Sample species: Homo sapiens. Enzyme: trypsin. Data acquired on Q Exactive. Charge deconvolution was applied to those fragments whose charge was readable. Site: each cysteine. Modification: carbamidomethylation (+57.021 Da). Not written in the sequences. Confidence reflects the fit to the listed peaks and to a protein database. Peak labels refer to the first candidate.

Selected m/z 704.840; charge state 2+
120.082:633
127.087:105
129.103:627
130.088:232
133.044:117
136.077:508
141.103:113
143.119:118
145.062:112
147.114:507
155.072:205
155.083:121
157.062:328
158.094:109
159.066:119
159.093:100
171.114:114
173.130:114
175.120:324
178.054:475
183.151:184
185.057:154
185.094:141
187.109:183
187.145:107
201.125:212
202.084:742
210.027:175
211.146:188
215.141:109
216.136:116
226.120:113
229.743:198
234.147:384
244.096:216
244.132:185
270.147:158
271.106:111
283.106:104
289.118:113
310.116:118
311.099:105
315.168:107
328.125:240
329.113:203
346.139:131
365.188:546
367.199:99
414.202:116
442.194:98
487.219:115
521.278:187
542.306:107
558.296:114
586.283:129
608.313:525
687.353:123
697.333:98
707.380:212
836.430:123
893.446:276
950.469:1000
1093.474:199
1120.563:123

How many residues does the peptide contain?
15 amino acid residues.

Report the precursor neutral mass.
Computed: 1407.665 Da. Method: (m/z − 1.00728) × 2.

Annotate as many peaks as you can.
147.114 = y1, 234.147 = y2, 365.188 = y3, 521.278 = y5, 608.313 = y6, 707.380 = y7, 836.430 = y8, 893.446 = y9, 950.469 = y10, 202.084 = b2, 289.118 = b3, 346.139 = b4, 129.103 = y1-H2O, 130.088 = y1-NH3, 216.136 = y2-H2O, 185.057 = b2-NH3, 271.106 = b3-H2O, 328.125 = b4-H2O, 329.113 = b4-NH3, 442.194 = b5-NH3, 143.119 = internal GL-CO, 145.062 = internal SG, 171.114 = internal GL, 187.109 = internal VS, 226.120 = internal VSG-H2O, 244.096 = internal GGE, 244.132 = internal VSG, 315.168 = internal SGLG

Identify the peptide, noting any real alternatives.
{"SNSGLGGEVSGVMSK": "very strong"}

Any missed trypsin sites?
No, none.

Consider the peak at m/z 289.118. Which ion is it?
m/z 289.118 is labelled b3, which refers to the first 3 residues (SNS), charge 1+.